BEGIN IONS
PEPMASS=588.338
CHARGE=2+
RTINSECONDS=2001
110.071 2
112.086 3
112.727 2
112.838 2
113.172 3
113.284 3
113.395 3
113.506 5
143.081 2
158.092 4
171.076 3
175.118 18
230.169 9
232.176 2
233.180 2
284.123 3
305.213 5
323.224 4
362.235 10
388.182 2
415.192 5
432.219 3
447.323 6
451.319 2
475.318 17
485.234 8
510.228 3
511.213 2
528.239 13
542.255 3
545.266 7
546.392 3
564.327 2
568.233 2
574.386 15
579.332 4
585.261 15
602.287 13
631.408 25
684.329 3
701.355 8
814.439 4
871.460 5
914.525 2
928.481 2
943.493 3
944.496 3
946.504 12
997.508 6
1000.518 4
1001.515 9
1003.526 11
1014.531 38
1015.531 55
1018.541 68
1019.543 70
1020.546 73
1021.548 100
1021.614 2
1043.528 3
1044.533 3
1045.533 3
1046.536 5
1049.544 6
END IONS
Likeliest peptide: [+304.2071]-GLVGP[+15.9949]P[+15.9949]GSR (0.75)
Neutral mass: 1174.661 Da
Ion assignments: 631.408 = b4, 175.118 = y1, 475.318 = b2, 585.261 = y6-NH3, 574.386 = b3, 602.287 = y6, 528.239 = y5-NH3, 362.235 = b1, 701.355 = y7, 545.266 = y5, 447.323 = a2, 415.192 = y4-NH3, 305.213 = whole tag, 579.332 = p-H2O^2, 158.092 = y1-NH3, 814.439 = y8, 546.392 = a3, 432.219 = y4, 112.086 = imm R-NH3, 284.123 = GP[+15.9949]P[+15.9949] internal, 684.329 = y7-NH3, 914.525 = b7

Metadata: The sample was prepared from Homo sapiens. The protease used was trypsin. Which instrument and fragmentation? Orbitrap Exploris 480 and HCD.